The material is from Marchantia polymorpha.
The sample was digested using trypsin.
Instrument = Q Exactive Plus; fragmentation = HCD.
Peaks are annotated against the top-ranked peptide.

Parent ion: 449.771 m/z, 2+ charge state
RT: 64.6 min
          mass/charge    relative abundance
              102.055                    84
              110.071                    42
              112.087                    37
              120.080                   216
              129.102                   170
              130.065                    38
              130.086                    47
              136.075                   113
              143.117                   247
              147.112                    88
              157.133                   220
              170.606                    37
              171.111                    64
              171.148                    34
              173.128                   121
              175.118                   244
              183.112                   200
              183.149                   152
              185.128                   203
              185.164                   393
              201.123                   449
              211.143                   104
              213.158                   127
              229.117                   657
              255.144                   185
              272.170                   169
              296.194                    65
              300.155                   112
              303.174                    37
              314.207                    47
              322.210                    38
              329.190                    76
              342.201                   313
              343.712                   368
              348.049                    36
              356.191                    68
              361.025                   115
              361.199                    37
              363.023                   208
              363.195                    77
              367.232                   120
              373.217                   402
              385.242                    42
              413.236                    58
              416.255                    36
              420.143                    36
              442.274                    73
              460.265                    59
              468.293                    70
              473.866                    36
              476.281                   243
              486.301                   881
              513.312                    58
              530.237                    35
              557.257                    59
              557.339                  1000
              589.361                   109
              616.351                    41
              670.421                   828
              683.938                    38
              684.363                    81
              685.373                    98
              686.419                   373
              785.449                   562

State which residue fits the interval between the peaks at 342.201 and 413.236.
With a residue mass of 71.037, alanine (A) matches the gap of 71.035.

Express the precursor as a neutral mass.
897.527 Da, where the mass equals 2 times (m/z − 1.00728).

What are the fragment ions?
112.087	Imm-R-NH3
157.133	int. LA-CO
175.118	y1
185.128	int. LA
201.123	a2
229.117	b2
255.144	y2-NH3
272.170	y2
300.155	int. DLA
314.207	a3
342.201	b3
356.191	y3-NH3
373.217	y3
385.242	a4
413.236	b4
468.293	y4-H2O
486.301	y4
557.339	y5
670.421	y6
785.449	y7

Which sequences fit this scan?
LDLAITPR [99%]

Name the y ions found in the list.
y1, y2, y3, y4, y5, y6 and y7.

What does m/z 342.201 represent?
Identity of m/z 342.201: b3 - the first 3 residues (LDL), charge 1+.